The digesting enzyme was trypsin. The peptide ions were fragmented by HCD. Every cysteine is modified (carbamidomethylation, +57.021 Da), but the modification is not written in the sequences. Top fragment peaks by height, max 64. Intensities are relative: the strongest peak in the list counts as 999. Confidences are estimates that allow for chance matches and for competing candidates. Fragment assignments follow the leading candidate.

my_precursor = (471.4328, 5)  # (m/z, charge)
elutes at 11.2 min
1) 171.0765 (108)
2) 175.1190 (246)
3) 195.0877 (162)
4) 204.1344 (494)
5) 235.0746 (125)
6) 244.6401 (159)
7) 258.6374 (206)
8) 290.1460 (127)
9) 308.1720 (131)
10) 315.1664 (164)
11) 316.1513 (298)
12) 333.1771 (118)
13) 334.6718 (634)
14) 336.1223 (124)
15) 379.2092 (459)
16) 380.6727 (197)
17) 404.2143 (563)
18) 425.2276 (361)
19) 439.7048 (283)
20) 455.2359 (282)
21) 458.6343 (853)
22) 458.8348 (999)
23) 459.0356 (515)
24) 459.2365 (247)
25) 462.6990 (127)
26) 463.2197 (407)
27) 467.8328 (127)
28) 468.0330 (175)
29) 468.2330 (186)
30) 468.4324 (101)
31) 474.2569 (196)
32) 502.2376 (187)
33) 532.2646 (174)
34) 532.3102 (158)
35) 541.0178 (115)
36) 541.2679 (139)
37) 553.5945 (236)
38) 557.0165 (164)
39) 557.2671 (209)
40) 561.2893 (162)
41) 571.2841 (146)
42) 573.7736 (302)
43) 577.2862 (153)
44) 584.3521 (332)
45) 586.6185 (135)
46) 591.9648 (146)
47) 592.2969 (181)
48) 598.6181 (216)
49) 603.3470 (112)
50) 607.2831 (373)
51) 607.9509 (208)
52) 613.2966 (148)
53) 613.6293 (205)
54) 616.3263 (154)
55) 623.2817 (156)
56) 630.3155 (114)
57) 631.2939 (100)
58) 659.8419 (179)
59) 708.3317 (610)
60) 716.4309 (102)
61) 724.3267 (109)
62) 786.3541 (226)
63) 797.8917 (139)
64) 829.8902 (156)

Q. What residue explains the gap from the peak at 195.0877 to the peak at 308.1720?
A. Between the peaks lies a gap of 113.0843, matching leucine or isoleucine (L/I), for which the residue mass is 113.0841.

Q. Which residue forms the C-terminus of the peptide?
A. It is lysine (K).

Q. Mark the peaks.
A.
y2 +GK	204.1344
y3 +E	333.1771
y4 +A	404.2143
y5 +K	532.3102
y8++ +PGY	425.2276
y11++ +PRE	616.3263
y12++ +S	659.8419
y16+++	613.2966
b2 +HG	195.0877
b3 +L	308.1720
b4 +A	379.2092
b5++ +H	258.6374
b6 +D	631.2939
b6++	316.1513
b7++ +E	380.6727
b13+++	502.2376
b15++ +PG	829.8902
b15+++	553.5945
b16+++ +Y	607.9509
y3-H2O	315.1664
prec-CH4SO^5	458.6343
prec-H2O^5	467.8328
prec-NH3^5	468.0330
prec-CH4SO^5 13C	458.8348
prec-CH4SO^5 13C2	459.0356
prec-CH4SO^5 13C3	459.2365
prec-NH3^5 13C	468.2330
prec-NH3^5 13C2	468.4324
y16+++ 13C	613.6293

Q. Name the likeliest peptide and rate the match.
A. HGLAHDEM[Oxidation]KSPREPGYKAEGK (firm)